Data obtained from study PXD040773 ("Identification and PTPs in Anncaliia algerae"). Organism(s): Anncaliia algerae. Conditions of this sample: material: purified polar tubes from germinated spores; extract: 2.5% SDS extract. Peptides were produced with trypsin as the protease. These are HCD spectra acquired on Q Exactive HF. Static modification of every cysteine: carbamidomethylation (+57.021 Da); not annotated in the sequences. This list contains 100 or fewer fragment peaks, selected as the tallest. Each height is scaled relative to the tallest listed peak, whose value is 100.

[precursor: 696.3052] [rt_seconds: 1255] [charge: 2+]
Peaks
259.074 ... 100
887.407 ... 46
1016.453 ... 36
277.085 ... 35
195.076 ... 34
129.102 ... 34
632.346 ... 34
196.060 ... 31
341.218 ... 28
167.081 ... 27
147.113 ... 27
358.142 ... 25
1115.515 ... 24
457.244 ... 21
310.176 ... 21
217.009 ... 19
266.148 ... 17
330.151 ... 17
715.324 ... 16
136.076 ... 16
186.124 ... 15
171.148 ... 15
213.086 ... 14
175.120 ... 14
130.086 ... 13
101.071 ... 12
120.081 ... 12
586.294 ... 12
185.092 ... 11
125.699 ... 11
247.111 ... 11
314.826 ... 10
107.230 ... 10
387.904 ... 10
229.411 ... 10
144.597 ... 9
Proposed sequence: EM(ox)VETAEEFYK
Probability correct: 0.99
Molecular formula: C61H90N12O23S; Calculated monoisotopic mass: 1390.5962 Da; Precursor error: -0.3 ppm; Cleavages seen: 8 of 10; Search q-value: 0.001; Protein match: serine--tRNA ligase (H312_03435, A0A059EWD4); Position in protein: 302-312; Organism: Anncaliia algerae; Precursor neutral mass: 1390.596 Da
Fragment ions: 259.074 b2-H2O; 887.407 y7; 1016.453 y8; 277.085 b2; 129.102 y1-H2O; 147.113 y1; 358.142 b3-H2O; 1115.515 y9; 457.244 y3; 310.176 y2; 715.324 y5; 136.076 imm Y; 213.086 b2-CH4SO; 130.086 y1-NH3; 120.081 imm F; 586.294 y4; 247.111 int(M(ox)V)